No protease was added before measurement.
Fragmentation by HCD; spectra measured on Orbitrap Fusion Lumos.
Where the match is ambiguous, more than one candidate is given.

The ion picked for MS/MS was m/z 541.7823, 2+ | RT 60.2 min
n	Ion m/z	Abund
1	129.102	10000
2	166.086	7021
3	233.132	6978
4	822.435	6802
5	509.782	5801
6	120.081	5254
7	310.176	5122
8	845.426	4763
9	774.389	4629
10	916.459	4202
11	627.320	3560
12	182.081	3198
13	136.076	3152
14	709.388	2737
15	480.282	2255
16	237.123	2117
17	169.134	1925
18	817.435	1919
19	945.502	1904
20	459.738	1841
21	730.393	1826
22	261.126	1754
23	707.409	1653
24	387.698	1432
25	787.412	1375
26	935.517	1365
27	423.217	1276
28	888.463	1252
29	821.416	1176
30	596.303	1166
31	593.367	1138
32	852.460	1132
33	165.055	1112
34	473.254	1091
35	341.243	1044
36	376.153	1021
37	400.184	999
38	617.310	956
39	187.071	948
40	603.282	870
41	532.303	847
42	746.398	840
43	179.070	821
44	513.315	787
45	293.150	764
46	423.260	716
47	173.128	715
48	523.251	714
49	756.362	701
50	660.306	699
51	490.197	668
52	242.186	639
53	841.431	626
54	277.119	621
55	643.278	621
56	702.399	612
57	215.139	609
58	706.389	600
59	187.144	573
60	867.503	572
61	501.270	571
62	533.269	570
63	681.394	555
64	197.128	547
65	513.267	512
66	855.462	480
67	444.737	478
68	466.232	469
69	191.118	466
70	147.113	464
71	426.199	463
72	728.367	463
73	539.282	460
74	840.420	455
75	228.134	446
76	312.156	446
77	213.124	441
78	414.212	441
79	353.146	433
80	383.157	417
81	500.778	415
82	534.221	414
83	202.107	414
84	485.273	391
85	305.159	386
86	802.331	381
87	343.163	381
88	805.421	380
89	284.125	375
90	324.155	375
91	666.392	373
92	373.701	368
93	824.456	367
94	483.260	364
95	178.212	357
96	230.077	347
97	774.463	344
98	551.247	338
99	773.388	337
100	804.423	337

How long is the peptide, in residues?
It contains 9 residues.

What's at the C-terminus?
Y (tyrosine).

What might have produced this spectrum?
1. M[Oxidation]LDNLGLKY	high

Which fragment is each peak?
182.081  y1
310.176  y2
423.260  y3
480.282  y4
593.367  y5
707.409  y6
822.435  y7
935.517  y8
261.126  b2
376.153  b3
490.197  b4
603.282  b5
660.306  b6
773.388  b7
293.150  y2-NH3
804.423  y7-H2O
197.128  b2-CH4SO
312.156  b3-CH4SO
426.199  b4-CH4SO
539.282  b5-CH4SO
596.303  b6-CH4SO
643.278  b6-NH3
709.388  b7-CH4SO
756.362  b7-NH3
233.132  a2
509.782  precursor-CH4SO^2+
533.269  precursor-NH3^2+
343.163  internal-LDN
400.184  internal-DNLG
136.076  Imm-Y
Another precursor seems to contribute: RQPSSAFAAF/2 at m/z 541.28, with y1 166.086, y2 237.123, b6 627.320, b7 774.389, b8 845.426, b9 916.459